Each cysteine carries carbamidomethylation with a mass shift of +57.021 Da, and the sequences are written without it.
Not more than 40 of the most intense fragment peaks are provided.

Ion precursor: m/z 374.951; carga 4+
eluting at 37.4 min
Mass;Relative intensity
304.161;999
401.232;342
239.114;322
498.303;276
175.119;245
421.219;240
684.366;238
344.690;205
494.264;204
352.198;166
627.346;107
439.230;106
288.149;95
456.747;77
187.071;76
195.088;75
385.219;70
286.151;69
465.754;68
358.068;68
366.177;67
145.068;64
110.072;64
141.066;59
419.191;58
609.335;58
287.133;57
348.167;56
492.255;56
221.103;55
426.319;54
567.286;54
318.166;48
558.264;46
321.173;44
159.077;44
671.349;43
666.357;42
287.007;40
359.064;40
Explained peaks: 110.072: H immonium; 141.066: int(SA-H2O); 159.077: int(SA); 175.119: y1; 187.071: int(GE); 221.103: b2-H2O; 239.114: b2; 286.151: y2-H2O; 287.133: y2-NH3; 288.149: y4++; 304.161: y2; 344.690: y5++; 352.198: b3; 385.219: int(LRD); 401.232: y6++; 419.191: y3; 421.219: b4-H2O; 439.230: b4; 456.747: y7-H2O++; 465.754: y7++; 492.255: b5-H2O; 494.264: y8++; 498.303: int(LLRD); 558.264: y4-NH3; 567.286: b6; 671.349: y5-NH3
Peptide: THLSAGELLRDER (almost certain)
Chemical formula: C62H105N21O22
Bonds covered: 11 of 12
Protein match: UMP-CMP kinase (CMPK1, P30085)
Neutral mass: 1495.775 Da
Residues whose order the peaks leave open: T1-H2

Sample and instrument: The sample was obtained from Homo sapiens. Peptide fragmentation: HCD.